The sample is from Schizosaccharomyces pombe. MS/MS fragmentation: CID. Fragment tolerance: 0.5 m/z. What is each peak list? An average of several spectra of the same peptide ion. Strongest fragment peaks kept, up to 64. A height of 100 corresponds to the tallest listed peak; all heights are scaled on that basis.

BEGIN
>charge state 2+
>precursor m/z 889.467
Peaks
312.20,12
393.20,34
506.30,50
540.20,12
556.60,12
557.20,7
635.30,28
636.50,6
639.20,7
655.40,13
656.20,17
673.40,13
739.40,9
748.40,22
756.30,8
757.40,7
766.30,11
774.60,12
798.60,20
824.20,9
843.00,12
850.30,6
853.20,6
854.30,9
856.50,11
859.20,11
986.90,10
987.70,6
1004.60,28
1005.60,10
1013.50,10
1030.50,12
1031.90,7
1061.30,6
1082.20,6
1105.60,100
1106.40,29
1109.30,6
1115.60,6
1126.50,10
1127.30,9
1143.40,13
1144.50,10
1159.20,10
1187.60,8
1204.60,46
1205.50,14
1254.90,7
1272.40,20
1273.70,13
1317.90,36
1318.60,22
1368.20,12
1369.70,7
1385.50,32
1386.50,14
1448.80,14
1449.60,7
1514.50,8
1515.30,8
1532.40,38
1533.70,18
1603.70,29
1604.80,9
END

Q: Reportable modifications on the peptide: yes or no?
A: Modifications to report: none.

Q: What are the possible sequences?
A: NNTMLVTQQLELFAR (prob. 99%)

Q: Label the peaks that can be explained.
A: b3-H2O 312.20 | y3 393.20 | y4 506.30 | b5-NH3 557.20 | y5 635.30 | b6-H2O 655.40 | b6-NH3 656.20 | b6 673.40 | y6 748.40 | b7-H2O 756.30 | y8 1004.60 | y8 M+1 1005.60 | b9-NH3 1013.50 | b9 1030.50 | y9 1105.60 | y9 M+1 1106.40 | a10 1115.60 | b10-NH3 1126.50 | b10-NH3 M+1 1127.30 | b10 1143.40 | b10 M+1 1144.50 | y10-NH3 1187.60 | y10 1204.60 | y10 M+1 1205.50 | b11 1272.40 | y11 1317.90 | b12 1385.50 | b12 M+1 1386.50 | y12 1448.80 | b14 1603.70 | b14 M+1 1604.80

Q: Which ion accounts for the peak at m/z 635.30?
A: m/z 635.30 = y5; the last 5 residues (ELFAR), charge 1+.

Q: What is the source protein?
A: Fatty acid synthase subunit alpha (fas2, Q10289), residues 330 to 344.

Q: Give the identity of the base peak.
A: m/z 1105.60 is assigned as y9, that is, the last 9 residues (TQQLELFAR), charge 1+.